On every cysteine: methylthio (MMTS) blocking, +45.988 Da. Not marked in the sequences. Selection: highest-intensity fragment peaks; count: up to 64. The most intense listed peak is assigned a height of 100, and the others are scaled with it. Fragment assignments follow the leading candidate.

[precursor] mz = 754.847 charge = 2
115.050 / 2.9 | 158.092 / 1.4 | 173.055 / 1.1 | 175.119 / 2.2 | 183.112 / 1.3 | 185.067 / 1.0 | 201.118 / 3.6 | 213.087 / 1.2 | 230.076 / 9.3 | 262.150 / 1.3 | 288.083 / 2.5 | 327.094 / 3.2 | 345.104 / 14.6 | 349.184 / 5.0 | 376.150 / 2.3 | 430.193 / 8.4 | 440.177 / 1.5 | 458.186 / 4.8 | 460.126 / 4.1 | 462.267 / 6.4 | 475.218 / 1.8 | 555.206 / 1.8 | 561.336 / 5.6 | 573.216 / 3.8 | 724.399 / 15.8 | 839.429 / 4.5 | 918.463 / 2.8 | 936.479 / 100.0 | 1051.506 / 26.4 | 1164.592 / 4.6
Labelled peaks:
115.050,b2
158.092,y1-NH3
173.055,internal-GD
175.119,y1
213.087,internal-DP
230.076,b3
262.150,y2
288.083,internal-GDD
327.094,b4-H2O
345.104,b4
349.184,y3
376.150,internal-PDY
430.193,a5
440.177,b5-H2O
458.186,b5
462.267,y4
475.218,internal-PDYV
555.206,b6-H2O
561.336,y5
573.216,b6
724.399,y6
839.429,y7
918.463,y8-H2O
936.479,y8
1051.506,y9
1164.592,y10
Assignment: GGDDLDPDYVLSSR (confident, 99%)
Mods: none
Calculated mass: 1507.6791 Da
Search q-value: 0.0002
Residues the ladder does not order: none

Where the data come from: This one is from Acipenser baerii. The peptides come from proteins digested with trypsin. The spectra were recorded on Orbitrap Exploris 480.